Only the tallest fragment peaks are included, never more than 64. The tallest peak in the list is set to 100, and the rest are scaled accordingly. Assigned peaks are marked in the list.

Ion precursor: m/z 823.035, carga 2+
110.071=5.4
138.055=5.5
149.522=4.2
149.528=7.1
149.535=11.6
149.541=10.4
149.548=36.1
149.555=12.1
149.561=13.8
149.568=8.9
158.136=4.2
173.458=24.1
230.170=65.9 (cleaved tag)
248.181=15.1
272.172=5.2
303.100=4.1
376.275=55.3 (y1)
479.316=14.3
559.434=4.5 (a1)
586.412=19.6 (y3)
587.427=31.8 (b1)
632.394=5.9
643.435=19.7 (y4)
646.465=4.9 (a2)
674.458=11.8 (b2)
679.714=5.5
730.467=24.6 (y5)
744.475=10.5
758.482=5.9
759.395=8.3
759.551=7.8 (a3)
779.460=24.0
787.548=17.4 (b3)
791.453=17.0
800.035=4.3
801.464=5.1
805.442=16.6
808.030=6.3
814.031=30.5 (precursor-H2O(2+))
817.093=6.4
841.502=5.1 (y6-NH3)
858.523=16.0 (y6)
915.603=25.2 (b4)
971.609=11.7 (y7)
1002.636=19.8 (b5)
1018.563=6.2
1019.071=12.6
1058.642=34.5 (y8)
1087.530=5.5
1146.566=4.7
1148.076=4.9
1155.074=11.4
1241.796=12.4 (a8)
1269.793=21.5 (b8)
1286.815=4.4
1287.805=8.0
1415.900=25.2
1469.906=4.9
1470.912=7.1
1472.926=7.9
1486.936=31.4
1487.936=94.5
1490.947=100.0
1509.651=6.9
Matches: {"(+229.16)-K(+229.16)SIQSGPLK(+229.16)": "secure, 99%"}
Modified residues: a TMT 6/10/11-plex tag on the N-terminus, a TMT 6/10/11-plex tag on K1 and a TMT 6/10/11-plex tag on K9; Share of listed intensity explained: 41%; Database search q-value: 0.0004; Protein: MICOS complex subunit MIC60 (IMMT, Q16891); Neutral mass: 1644.055 Da

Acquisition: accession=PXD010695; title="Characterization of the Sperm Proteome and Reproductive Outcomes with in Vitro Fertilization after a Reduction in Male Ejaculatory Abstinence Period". The specimen is from Homo sapiens. Experimental condition: material: sperm from semen; clinical group: normal. For digestion, trypsin was used. How were the spectra acquired? On Orbitrap Fusion, using HCD.